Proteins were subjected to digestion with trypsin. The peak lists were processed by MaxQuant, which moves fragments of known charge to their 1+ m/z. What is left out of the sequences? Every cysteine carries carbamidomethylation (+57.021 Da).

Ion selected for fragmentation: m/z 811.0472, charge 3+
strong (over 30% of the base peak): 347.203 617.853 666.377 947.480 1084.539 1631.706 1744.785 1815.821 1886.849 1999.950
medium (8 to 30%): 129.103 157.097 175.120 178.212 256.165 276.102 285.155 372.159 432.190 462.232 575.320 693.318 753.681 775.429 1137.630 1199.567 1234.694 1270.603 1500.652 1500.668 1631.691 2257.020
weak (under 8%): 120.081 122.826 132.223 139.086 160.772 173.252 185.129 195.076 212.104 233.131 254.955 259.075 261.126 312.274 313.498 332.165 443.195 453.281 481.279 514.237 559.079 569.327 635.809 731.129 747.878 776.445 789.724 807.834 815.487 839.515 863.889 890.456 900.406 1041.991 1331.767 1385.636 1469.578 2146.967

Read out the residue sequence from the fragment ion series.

The precursor has m/z 811.0472 and charge 3+, which gives a neutral mass of 2430.120 Da.

y fragments, read from the C-terminus, starting with one water and one proton (19.018):
y1 175.120: +156.102 = R
y3 347.203: +172.083 = a gap that may be A + T (this step gives no order)
y4 462.232: +115.029 = D
y5 575.320: +113.088 = L/I
y7 775.429: +200.109 = a gap that may be L/I + S, or T + V (this step gives no order)
y8 890.456: +115.027 = D
y9 947.480: +57.024 = G
y10 1084.539: +137.059 = H
y11 1199.567: +115.028 = D
y12 1270.603: +71.036 = A
y13 1385.636: +115.033 = D
y14 1500.652: +115.016 = D
y15 1631.691: +131.039 = M
y16 1744.785: +113.094 = L/I
y17 1815.821: +71.036 = A
y18 1886.849: +71.028 = A
y19 1999.950: +113.101 = L/I
y20 2146.967: +147.017 = M(+15.99)
From the end of the y ladder to the whole peptide (MH+): 284.16 = a gap that may be Q + R (this step gives no order)

In the b series, reading runs from the N-terminus and begins at a proton (1.007):
b? 157.097: +156.090 = a gap that may be R, or G + V (this step gives no order)
b? 285.155: +128.058 = Q
b? 432.190: +147.035 = M(+15.99)
b? 2257.020: +1824.830 = unidentified residues
Spacing between the final b ion and MH+ minus water: 156.10 = R

Reading, N- to C-terminus: {156.090}QM(+15.99)LAALMDDADHGD{200.109}LD{172.083}R (unresolved stretches are given as masses). L stands for leucine or isoleucine, which have the same mass.

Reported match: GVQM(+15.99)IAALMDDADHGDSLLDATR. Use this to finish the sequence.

156.090 = GV (calculated 156.090)
200.109 = SL (calculated 200.116)
172.083 = AT (calculated 172.085)
Its calculated mass is 2430.116 Da, and the precursor gives 2430.120.

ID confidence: 99%
Assigned peaks: 1886.85 [y18], 1815.82 [y17], 1084.54 [y10], 947.48 [y9], 1744.79 [y16], 1999.95 [y19], 347.20 [y3], 1500.65 [y14], 285.16 [b3], 775.43 [y7], 129.10 [a2], 2257.02 [b22], 432.19 [b4], 1199.57 [y11], 256.17 [internal IAA], 1270.60 [y12], 157.10 [b2], 1631.69 [y15], 462.23 [y4], 276.10 [internal QM(+15.99)], 175.12 [y1], 693.32 [y13²⁺], 575.32 [y5], 635.81 [y12²⁺], 2146.97 [y20], 890.46 [y8], 233.13 [internal M(+15.99)I-CO], 332.17 [internal M(+15.99)IA], 1385.64 [y13], 481.28 [b5-CH4SO], 863.89 [y16-H2O²⁺], 185.13 [internal IA], 807.83 [y15-NH3²⁺], 261.13 [internal M(+15.99)I], 139.09 [b2-H2O]